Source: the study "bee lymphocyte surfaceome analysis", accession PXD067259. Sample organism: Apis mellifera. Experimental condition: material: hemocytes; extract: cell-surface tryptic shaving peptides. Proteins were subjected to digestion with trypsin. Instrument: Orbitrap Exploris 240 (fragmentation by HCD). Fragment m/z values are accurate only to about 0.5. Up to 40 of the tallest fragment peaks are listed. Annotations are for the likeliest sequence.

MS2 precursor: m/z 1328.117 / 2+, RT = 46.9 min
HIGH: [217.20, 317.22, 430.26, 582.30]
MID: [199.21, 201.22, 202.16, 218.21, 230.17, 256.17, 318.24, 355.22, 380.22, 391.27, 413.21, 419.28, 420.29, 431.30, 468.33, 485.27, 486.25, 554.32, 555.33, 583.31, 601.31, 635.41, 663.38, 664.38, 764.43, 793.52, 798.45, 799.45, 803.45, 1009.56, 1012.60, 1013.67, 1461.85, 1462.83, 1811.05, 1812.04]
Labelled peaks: 217.20 is y2 +PT, 380.22 is y3 +Y, 798.45 is y7, 201.22 is b2 +LS, 430.26 is b4 +ND, 199.21 is y2-H2O, 582.30 is y5-H2O, 413.21 is b4-NH3, 601.31 is b6-NH3
Likeliest peptide: LSNDMGEVSYVSLDHPIPTGYYPT (confidence 0.60)
Neutral mass: 2654.219 Da